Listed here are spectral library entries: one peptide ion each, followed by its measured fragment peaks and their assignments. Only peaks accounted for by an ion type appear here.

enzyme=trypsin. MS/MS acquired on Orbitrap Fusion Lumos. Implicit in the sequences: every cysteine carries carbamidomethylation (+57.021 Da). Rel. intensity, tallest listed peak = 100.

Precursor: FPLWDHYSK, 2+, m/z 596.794
x=120.081 y=48.7 [imm. F],
x=129.102 y=15.8 [y1-H2O],
x=130.086 y=6.7 [y1-NH3],
x=136.076 y=14.8 [imm. Y],
x=147.113 y=15.1 [y1],
x=159.092 y=8.4 [imm. W],
x=183.149 y=33.8 [internal PL-CO],
x=211.144 y=17.8 [internal PL],
x=217.134 y=26.5 [a2],
x=245.129 y=22.4 [b2],
x=253.093 y=7.3 [internal DH],
x=273.134 y=4.2 [internal HY-CO],
x=301.130 y=13.0 [internal HY],
x=397.209 y=17.3 [y3],
x=416.157 y=8.1 [internal DHY],
x=439.173 y=14.3 [internal WDH],
x=512.251 y=9.3 [internal PLWD],
x=534.267 y=37.1 [y4],
x=552.258 y=8.2 [internal LWDH],
x=602.237 y=9.3 [internal WDHY],
x=631.286 y=6.1 [y5-H2O],
x=796.373 y=6.1 [b6],
x=812.375 y=11.3 [internal PLWDHY],
x=817.362 y=17.4 [y6-H2O],
x=835.375 y=87.5 [y6],
x=948.458 y=83.7 [y7],
x=1027.510 y=12.0 [y8-H2O],
x=1045.515 y=100.0 [y8]
Probability: 99%

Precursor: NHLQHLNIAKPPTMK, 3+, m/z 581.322
x=147.112 y=15.6 [y1],
x=235.081 y=14.1 [b2-NH3],
x=252.108 y=23.1 [b2],
x=278.152 y=6.8 [y2],
x=365.193 y=13.8 [b3],
x=379.199 y=7.9 [y3],
x=493.248 y=14.7 [b4],
x=555.296 y=12.0 [y5-H2O],
x=573.304 y=100.0 [y5],
x=602.317 y=7.2 [a5],
x=630.308 y=32.5 [b5],
x=701.396 y=14.7 [y6],
x=743.387 y=24.9 [b6],
x=772.435 y=27.3 [y7],
x=840.403 y=17.1 [b7-NH3],
x=857.424 y=53.1 [b7],
x=885.509 y=8.5 [y8],
x=999.557 y=17.3 [y9],
x=1249.703 y=9.6 [y11],
x=1359.749 y=6.8 [y12-H2O],
x=1490.846 y=10.2 [y13]
Probability: 99%

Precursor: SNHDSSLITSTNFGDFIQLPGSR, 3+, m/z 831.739
x=175.119 y=12.3 [y1],
x=214.155 y=6.8 [internal IQ-CO],
x=216.098 y=5.3 [internal TN],
x=242.150 y=23.9 [internal IQ],
x=253.092 y=4.9 [internal HD],
x=320.125 y=8.8 [internal FGD],
x=339.142 y=4.4 [b3],
x=355.235 y=5.3 [internal IQL],
x=399.199 y=23.2 [y4-NH3],
x=416.225 y=100.0 [y4],
x=454.170 y=14.8 [b4],
x=478.226 y=5.6 [b9++],
x=529.309 y=32.7 [y5],
x=541.202 y=8.0 [b5],
x=610.221 y=15.2 [b6-H2O],
x=628.234 y=17.1 [b6],
x=640.342 y=12.9 [y6-NH3],
x=657.368 y=48.0 [y6],
x=713.318 y=12.7 [a7],
x=723.304 y=40.9 [b7-H2O],
x=741.317 y=47.8 [b7],
x=770.452 y=33.7 [y7],
x=836.385 y=5.4 [b8-H2O],
x=854.399 y=44.9 [b8],
x=917.519 y=46.2 [y8],
x=937.438 y=13.8 [b9-H2O],
x=955.450 y=9.1 [b9],
x=1032.545 y=21.3 [y9],
x=1089.566 y=79.1 [y10],
x=1236.637 y=27.4 [y11],
x=1257.565 y=5.1 [b12],
x=1333.660 y=4.8 [y12-NH3],
x=1350.682 y=11.9 [y12]
Probability: 99%

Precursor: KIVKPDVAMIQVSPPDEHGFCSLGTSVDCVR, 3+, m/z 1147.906
x=175.118 y=5.8 [y1],
x=213.086 y=6.5 [internal PD],
x=224.175 y=3.0 [b2-H2O],
x=228.170 y=14.0 [internal VK],
x=242.149 y=3.2 [internal IQ],
x=242.186 y=3.1 [b2],
x=284.160 y=2.5 [internal VSP],
x=310.140 y=3.9 [internal PPD],
x=312.155 y=12.0 [internal PDV],
x=313.259 y=5.7 [a3],
x=323.244 y=6.4 [b3-H2O],
x=324.233 y=2.7 [b3-NH3],
x=341.254 y=13.5 [b3],
x=373.190 y=3.5 [internal MIQ],
x=383.192 y=15.6 [internal PDVA],
x=434.217 y=25.8 [y3],
x=439.180 y=4.9 [internal PPDE],
x=469.348 y=9.4 [b4],
x=514.232 y=20.7 [internal PDVAM],
x=549.245 y=5.3 [y4],
x=576.244 y=3.8 [internal PPDEH],
x=627.317 y=9.2 [internal PDVAMI],
x=735.345 y=7.4 [y6],
x=836.398 y=5.1 [y7],
x=851.535 y=4.2 [b8],
x=893.415 y=21.7 [y8],
x=982.564 y=10.8 [b9],
x=1006.495 y=10.3 [y9],
x=1007.936 y=5.0 [y18-H2O++],
x=1016.948 y=5.3 [y18++],
x=1093.533 y=11.8 [y10],
x=1095.652 y=5.6 [b10],
x=1223.712 y=5.7 [b11],
x=1253.564 y=18.8 [y11],
x=1322.787 y=3.7 [b12],
x=1400.625 y=15.9 [y12],
x=1409.813 y=8.6 [b13],
x=1457.656 y=30.9 [y13],
x=1594.721 y=29.9 [y14],
x=1705.730 y=3.0 [y15-H2O],
x=1723.760 y=17.4 [y15],
x=1917.850 y=3.3 [y17-H2O],
x=1935.818 y=27.3 [y17],
x=2032.889 y=100.0 [y18],
x=2101.918 y=4.7 [y19-H2O],
x=2119.917 y=21.6 [y19],
x=2329.008 y=7.5 [y21-H2O]
Probability: 99%

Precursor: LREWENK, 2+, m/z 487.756
x=102.055 y=5.0 [imm. E],
x=129.102 y=87.5 [y1-H2O],
x=130.086 y=26.4 [y1-NH3],
x=147.113 y=44.5 [y1],
x=244.129 y=14.8 [y2-NH3],
x=253.166 y=17.8 [b2-NH3],
x=261.156 y=24.2 [y2],
x=270.192 y=7.3 [b2],
x=371.239 y=5.0 [a3],
x=382.209 y=9.0 [b3-NH3],
x=399.235 y=15.8 [b3],
x=557.320 y=28.7 [a4],
x=585.313 y=28.2 [b4],
x=686.362 y=47.7 [a5],
x=714.355 y=100.0 [b5],
x=800.406 y=10.2 [a6],
x=811.377 y=8.1 [b6-NH3],
x=828.400 y=28.6 [b6],
x=844.397 y=6.1 [y6-NH3],
x=861.419 y=6.1 [y6]
Probability: 99%